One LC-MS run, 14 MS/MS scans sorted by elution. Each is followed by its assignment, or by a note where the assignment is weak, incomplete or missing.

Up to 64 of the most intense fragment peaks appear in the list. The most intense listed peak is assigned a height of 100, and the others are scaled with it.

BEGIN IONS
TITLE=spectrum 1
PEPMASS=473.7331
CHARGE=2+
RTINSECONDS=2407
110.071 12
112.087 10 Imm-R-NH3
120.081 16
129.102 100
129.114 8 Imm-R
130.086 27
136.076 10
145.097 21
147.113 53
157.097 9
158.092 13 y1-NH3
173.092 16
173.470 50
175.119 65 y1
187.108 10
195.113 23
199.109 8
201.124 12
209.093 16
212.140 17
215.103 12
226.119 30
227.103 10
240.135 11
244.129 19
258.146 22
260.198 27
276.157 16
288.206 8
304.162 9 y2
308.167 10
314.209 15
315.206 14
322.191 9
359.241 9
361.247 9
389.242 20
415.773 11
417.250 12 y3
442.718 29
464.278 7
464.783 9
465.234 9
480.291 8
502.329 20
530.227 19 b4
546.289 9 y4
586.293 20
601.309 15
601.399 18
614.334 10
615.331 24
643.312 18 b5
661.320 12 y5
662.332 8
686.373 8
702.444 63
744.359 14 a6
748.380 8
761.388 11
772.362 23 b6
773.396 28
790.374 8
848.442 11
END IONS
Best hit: (+27.99)-TRDELER (prob. 55%) or T(+27.99)RDELER (prob. 25%)

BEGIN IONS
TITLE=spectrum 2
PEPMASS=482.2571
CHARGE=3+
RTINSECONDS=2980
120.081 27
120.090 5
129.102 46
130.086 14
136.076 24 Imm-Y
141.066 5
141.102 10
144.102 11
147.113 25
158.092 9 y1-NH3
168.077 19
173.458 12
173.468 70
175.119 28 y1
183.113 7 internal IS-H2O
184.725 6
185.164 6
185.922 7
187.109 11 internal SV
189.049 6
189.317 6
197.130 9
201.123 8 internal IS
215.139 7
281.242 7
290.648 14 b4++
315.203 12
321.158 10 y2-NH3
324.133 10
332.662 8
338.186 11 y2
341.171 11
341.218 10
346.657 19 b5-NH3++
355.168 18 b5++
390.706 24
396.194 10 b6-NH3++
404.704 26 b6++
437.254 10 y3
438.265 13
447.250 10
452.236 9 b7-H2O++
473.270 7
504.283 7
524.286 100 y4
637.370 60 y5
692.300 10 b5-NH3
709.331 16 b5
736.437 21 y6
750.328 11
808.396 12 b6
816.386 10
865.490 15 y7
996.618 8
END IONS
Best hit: K(+58.01)QHQEVISVYR (prob. 60%)

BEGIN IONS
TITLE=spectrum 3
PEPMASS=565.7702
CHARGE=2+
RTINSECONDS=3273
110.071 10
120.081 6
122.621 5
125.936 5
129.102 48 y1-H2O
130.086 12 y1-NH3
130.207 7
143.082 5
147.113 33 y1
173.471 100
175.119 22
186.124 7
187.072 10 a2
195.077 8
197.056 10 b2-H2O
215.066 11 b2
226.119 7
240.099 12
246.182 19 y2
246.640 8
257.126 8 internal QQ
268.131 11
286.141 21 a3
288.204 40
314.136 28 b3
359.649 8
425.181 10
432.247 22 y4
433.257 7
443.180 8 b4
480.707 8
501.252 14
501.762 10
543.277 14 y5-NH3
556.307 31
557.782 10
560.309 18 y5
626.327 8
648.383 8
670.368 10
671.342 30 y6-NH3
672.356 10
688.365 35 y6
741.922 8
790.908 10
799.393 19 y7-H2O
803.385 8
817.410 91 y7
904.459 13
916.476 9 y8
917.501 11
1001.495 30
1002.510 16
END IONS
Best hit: (+27.99)-DAVEQQGEVK (prob. 85%)
PTMs: formylation on the N-terminus | Chemical formula: C46H75N13O20 | Explained intensity: 48% | Backbone bonds with an ion: 7 of 9 | Protein match: Cell growth-regulating nucleolar protein (LYAR, Q9NX58) | Protein's organism: Homo sapiens

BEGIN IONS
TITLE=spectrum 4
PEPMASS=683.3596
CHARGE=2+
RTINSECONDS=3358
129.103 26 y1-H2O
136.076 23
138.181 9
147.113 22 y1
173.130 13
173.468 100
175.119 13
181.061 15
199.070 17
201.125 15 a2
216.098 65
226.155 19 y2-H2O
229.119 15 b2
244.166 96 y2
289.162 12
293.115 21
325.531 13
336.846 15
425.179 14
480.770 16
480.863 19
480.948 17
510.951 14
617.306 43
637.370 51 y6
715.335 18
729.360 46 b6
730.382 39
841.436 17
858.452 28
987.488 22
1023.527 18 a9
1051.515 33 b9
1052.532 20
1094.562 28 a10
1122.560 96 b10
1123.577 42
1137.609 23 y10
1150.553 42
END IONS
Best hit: (+27.99)-SISEQRPPQAPK (prob. 25%) or S(+27.99)ISEQRPPQAPK (prob. 10%)

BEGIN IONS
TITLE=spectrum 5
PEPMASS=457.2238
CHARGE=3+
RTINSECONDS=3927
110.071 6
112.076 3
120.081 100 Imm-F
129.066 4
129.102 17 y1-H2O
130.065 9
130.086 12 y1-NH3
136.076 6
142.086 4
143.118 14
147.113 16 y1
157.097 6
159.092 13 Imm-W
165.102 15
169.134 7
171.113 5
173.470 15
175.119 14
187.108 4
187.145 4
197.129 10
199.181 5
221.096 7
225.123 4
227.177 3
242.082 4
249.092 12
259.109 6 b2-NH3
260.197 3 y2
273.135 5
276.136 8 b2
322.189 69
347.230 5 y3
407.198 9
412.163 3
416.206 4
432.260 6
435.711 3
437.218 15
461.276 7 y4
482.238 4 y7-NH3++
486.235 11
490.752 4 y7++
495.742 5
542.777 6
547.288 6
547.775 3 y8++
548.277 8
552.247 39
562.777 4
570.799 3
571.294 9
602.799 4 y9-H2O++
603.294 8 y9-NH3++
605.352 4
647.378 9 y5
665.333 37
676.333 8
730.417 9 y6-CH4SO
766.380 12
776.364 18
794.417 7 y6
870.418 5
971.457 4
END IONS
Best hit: FQNWM(+15.99)K(+58.01)NSLK (prob. 75%)

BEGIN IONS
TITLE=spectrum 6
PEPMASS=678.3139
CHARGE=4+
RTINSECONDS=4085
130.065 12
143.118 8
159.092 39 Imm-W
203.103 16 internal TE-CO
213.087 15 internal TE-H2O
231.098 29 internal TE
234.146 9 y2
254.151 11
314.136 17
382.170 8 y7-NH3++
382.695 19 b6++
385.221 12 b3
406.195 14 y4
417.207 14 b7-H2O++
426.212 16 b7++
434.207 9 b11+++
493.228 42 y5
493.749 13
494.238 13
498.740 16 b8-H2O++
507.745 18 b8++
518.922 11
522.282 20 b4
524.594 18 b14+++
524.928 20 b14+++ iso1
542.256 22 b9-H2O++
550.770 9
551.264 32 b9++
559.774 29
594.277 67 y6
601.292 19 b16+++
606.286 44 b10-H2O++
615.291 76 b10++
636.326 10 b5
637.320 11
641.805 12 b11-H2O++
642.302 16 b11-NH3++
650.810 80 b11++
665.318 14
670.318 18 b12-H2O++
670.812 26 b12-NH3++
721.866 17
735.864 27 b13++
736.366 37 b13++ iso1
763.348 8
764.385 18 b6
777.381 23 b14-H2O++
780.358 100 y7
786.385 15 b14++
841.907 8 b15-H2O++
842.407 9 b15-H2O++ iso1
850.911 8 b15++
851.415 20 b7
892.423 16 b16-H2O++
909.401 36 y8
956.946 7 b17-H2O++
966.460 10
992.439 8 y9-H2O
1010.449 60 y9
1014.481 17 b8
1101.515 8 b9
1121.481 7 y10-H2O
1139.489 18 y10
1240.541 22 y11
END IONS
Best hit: RVEHNQSYSQAGITETEWTSGS(+27.99)SK (prob. 75%) or RVEHNQSYSQAGITETEWTSGSS(+27.99)K (prob. 10%)
Protein match: Lamina-associated polypeptide 2, isoforms beta/gamma (TMPO, P42167) | Protein's organism: Homo sapiens

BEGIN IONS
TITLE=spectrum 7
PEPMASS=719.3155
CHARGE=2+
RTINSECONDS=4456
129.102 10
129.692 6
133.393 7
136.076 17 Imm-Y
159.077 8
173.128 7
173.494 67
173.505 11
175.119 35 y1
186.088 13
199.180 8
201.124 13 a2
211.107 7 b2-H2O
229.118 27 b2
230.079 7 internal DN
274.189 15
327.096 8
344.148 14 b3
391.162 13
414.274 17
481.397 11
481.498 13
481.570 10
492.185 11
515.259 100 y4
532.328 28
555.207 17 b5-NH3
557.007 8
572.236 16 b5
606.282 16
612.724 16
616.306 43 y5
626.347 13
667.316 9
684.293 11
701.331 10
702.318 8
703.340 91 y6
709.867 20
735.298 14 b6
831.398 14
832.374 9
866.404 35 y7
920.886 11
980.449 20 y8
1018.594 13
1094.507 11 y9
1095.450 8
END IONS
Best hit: (+27.99)-SLDNNYSTPNER (prob. 80%) or S(+27.99)LDNNYSTPNER (prob. 5%)
Protein match: Catenin delta-1 (CTNND1, O60716) | Protein's organism: Homo sapiens

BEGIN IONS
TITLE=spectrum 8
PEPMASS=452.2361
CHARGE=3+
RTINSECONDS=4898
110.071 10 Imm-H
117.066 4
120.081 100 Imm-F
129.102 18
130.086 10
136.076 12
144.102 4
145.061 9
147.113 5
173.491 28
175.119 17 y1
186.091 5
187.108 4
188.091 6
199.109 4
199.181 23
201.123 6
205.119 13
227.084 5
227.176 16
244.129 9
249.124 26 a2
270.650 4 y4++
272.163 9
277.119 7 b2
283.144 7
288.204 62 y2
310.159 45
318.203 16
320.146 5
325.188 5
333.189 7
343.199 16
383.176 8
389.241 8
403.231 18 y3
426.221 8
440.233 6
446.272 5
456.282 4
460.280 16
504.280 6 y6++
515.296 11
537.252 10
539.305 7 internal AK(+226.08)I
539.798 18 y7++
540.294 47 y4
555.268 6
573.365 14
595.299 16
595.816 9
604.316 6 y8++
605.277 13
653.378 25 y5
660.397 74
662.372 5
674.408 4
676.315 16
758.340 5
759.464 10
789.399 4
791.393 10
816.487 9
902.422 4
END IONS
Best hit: FEAK(+226.08)IHDLR (prob. 90%)
PTMs: biotinylation on K4 | Chemical formula: C61H95N17O16S | Explained intensity: 38% | Backbone bonds with an ion: 8 of 8

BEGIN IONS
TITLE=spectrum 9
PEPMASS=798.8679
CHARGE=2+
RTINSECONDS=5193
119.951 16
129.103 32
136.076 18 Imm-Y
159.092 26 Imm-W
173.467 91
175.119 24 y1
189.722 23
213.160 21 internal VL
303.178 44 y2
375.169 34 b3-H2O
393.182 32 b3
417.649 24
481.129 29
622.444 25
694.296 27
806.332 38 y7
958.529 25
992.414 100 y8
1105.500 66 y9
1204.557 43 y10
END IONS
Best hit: YTQVLWS(+27.99)GSEDQR (prob. 45%) or YTQVLWSGS(+27.99)EDQR (prob. 40%)
Protein match: Integrin alpha-3 (ITGA3, P26006) | Protein's organism: Homo sapiens

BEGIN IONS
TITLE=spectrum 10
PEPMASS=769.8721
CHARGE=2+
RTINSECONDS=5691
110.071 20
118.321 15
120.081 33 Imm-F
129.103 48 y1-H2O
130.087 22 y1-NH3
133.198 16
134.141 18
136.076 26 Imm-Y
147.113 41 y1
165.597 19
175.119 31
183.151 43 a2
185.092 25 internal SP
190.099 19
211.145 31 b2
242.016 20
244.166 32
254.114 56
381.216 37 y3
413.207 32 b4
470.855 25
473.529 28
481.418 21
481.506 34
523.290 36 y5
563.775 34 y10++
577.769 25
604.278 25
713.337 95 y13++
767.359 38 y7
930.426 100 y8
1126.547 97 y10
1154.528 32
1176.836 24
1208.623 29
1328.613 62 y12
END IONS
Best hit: LPS(+27.99)SPVYEDAASFK (prob. 45%) or LPSS(+27.99)PVYEDAASFK (prob. 45%)
Protein match: Src substrate cortactin (CTTN, Q14247) | Protein's organism: Homo sapiens

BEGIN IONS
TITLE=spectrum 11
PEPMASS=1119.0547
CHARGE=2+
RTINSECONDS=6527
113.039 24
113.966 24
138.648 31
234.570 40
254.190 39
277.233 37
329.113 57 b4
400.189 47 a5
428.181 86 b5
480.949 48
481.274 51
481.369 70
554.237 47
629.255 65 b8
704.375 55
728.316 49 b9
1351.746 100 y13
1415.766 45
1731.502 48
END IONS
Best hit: (+27.99)-GGADVSGGVSAPDISLGEGHLSVK (prob. 40%)

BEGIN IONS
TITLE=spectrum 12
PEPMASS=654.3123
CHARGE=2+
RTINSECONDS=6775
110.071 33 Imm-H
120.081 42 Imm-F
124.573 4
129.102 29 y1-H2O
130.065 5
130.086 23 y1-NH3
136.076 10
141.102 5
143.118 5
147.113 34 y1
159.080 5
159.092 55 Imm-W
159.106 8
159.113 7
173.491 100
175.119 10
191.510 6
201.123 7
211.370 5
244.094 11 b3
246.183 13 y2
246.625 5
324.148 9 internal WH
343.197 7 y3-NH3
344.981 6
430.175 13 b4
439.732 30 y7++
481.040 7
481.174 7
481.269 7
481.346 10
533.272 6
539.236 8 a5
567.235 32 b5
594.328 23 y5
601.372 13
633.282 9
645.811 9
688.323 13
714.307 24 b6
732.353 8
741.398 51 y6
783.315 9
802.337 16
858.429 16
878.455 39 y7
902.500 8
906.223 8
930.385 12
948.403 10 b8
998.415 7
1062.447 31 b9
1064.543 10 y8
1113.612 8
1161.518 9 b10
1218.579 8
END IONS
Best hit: (+27.99)-SGAWHFSFNVK (prob. 65%) or S(+27.99)GAWHFSFNVK (prob. 15%)

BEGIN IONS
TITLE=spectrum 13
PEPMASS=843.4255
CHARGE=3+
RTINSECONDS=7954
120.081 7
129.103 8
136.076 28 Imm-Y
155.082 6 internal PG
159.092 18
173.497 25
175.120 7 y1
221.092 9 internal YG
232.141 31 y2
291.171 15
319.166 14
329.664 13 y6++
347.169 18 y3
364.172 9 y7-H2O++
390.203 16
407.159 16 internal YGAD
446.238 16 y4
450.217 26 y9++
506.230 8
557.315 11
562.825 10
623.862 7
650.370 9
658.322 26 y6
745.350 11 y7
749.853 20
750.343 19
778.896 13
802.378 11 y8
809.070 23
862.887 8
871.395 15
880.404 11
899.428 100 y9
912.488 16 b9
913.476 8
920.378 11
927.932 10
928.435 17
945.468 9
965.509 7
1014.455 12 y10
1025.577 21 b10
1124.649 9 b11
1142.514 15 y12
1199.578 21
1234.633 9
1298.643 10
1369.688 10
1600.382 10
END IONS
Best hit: AGQTLQAELLVVYGADPGSPDVN(+0.98)GR (prob. 99%)
PTMs: deamidation on N23 | Chemical formula: C109H174N30O39 | Explained intensity: 51% | Backbone bonds with an ion: 13 of 24 | Protein match: ARF GTPase-activating protein GIT1 (GIT1, Q9Y2X7) | Protein's organism: Homo sapiens

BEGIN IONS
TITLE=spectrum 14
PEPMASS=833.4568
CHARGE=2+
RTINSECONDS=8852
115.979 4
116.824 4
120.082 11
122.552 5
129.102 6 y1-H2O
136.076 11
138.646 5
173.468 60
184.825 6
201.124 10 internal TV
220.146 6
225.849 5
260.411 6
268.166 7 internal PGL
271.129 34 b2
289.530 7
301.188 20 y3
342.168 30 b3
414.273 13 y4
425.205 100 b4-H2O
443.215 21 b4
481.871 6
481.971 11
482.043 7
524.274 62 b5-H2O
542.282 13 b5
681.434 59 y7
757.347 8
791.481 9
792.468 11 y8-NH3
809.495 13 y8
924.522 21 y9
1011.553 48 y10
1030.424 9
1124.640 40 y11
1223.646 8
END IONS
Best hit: (+27.99)-ELATVLSDQPGLLGPK (prob. 90%)
PTMs: formylation on the N-terminus | Chemical formula: C74H124N18O25 | Explained intensity: 73% | Backbone bonds with an ion: 10 of 15 | Protein match: Nck-associated protein 1 (NCKAP1, Q9Y2A7) | Protein's organism: Homo sapiens

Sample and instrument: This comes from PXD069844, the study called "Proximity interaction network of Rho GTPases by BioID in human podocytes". The sample under study is from Homo sapiens. Sample conditions: material: immortalized podocytes, streptavidin pulldown; treatment: BioID bait Rac1; genotype: nucleotide-free mutant. Peptides were generated by digestion with trypsin. The measurements were made on Orbitrap Fusion.